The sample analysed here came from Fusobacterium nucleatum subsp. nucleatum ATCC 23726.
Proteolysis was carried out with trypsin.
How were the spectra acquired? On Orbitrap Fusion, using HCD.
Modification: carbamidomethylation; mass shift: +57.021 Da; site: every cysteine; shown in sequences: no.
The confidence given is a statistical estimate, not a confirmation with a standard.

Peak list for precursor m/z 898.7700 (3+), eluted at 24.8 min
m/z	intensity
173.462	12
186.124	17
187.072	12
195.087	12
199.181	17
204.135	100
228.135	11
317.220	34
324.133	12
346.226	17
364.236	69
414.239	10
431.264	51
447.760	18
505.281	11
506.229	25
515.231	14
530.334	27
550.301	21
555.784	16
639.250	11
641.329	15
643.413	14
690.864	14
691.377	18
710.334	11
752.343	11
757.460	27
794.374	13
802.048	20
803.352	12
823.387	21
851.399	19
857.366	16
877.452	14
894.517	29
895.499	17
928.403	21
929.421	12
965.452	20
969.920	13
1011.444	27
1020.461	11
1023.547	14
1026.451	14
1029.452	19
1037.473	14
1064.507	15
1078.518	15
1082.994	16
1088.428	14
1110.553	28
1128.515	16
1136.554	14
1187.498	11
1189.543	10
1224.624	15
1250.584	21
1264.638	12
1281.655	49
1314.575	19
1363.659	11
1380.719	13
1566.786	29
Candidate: LIHGECM[Oxidation]ATVGEVGNSEHNLVNIGK
How sure: 0.50
Could also be: LIHGECM[Oxidation]ATVGEVGNSEHNLVNLGK (confidence 0.50)
The sequence fits with Ile and with Leu.
Neutral mass: 2693.288 Da
Peak labels under the best match: 186.124: y2-18; 187.072: internal GE; 195.087: internal HG; 199.181: a2; 204.135: y2; 228.135: internal NL; 317.220: y3; 324.133: internal HGE; 346.226: b3-18; 364.236: b3; 414.239: y4-17; 431.264: y4; 447.760: y8^2+; 506.229: b9-18^2+; 515.231: b9^2+; 530.334: y5; 550.301: b5; 641.329: y12^2+; 643.413: y6; 690.864: y13^2+; 710.334: b6; 757.460: y7; 823.387: y23^3+; 857.366: b7; 894.517: y8; 928.403: b8; 965.452: b9-64; 1011.444: b9-18; 1023.547: y9; 1026.451: b19^2+; 1029.452: b9; 1064.507: y20-17^2+; 1082.994: b20^2+; 1128.515: b10; 1189.543: b22^2+; 1224.624: y11; 1250.584: b12-64; 1264.638: y12-17; 1281.655: y12; 1314.575: b12; 1380.719: y13; 1566.786: y15